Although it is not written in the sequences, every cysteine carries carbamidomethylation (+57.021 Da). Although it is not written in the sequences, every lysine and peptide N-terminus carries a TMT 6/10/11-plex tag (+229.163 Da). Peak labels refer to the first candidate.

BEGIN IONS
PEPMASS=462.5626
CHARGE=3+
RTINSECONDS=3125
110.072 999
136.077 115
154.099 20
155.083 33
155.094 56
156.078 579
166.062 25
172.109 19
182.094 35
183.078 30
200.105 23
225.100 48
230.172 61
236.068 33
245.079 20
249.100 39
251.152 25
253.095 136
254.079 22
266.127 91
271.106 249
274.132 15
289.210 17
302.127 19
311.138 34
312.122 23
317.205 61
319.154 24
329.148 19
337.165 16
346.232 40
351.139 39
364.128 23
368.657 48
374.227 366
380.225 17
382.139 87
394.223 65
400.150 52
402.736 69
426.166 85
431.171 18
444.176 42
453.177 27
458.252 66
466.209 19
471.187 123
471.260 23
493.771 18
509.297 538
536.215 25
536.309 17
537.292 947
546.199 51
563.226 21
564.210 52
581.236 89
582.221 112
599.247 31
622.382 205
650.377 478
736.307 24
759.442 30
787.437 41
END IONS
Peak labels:
mz,ion
156.078,y1 +H
271.106,y2 +D
400.150,y3 +E
471.187,y4 +A
599.247,y5 +Q
736.307,y6 +H
368.657,y6²⁺
317.205,b1 +S
374.227,b2 +G
537.292,b3 +Y
650.377,b4 +L
787.437,b5 +H
394.223,b5²⁺
458.252,b6²⁺ +Q
493.771,b7²⁺ +A
253.095,y2-H2O
382.139,y3-H2O
453.177,y4-H2O
581.236,y5-H2O
582.221,y5-NH3
289.210,a1
346.232,a2
509.297,a3
622.382,a4
759.442,a5
172.109,int QA-CO
200.105,int QA
245.079,int ED
251.152,int LH
266.127,int HQ
311.138,int QAE-H2O
329.148,int QAE
337.165,int HQA
444.176,int QAED
466.209,int HQAE
110.072,Imm-H
136.077,Imm-Y
230.172,intact tag
ID: SGYLHQAEDH, confident, 99%
Chemical formula: C57[13C]4H89N16[15N]O20
Monoisotopic mass: 1384.6574 Da
Precursor error: +6.2 ppm
Explained intensity: 87%
Backbone bonds with an ion: 9 of 9
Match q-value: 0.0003
Source protein: Extracellular solute-binding protein family 5 (Dhaf_3016, B8FZX8)
Residues: 493-502
Organism: Desulfitobacterium hafniense
Peptide ends: one end was not made by the enzyme
Residues the ladder does not order: none

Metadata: organism=Desulfitobacterium hafniense DCB-2. Recorded for this sample: strain: DCB-2; material: cells; extract: OFF-Gel peptide fraction; fraction: 05. Proteins were cut into peptides with trypsin. Fragmentation was carried out by HCD, with Orbitrap Fusion Lumos as the instrument.